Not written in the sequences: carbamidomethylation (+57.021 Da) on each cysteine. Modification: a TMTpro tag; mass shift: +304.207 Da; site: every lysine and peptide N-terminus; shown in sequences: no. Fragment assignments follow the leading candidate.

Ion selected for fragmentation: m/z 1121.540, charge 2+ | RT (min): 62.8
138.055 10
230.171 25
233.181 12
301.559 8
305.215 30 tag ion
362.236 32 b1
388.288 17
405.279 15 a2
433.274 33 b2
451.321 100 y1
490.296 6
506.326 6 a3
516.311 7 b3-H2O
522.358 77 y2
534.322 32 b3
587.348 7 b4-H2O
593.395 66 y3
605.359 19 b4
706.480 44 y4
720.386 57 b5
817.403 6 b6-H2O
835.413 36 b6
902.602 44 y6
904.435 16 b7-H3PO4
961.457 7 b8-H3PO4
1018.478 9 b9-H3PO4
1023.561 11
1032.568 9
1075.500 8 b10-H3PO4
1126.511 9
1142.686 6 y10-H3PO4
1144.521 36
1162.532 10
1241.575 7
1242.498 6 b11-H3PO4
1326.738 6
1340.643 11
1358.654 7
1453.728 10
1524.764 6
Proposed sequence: GATADDS(ph)GGGS(ph)PVLAAK
Posterior probability: 0.99
Modifications: phosphorylation on S7 and phosphorylation on S11
Calculated mass: 2241.0577 Da
Backbone bonds with an ion: 11 of 16
Protein: Formin-2 (Fmn2, Q9JL04)
Location: 483-499
Species: Mus musculus
Order not shown by the fragments: S7-S11, P12-V13

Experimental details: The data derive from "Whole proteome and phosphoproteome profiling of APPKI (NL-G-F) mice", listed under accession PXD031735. Source species: Mus musculus. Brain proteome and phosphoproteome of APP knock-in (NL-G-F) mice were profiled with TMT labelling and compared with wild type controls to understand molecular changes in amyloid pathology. Sample details: material: brain. Protease for the digest: trypsin. The mass spectrometer used was Q Exactive HF, with HCD as the fragmentation method.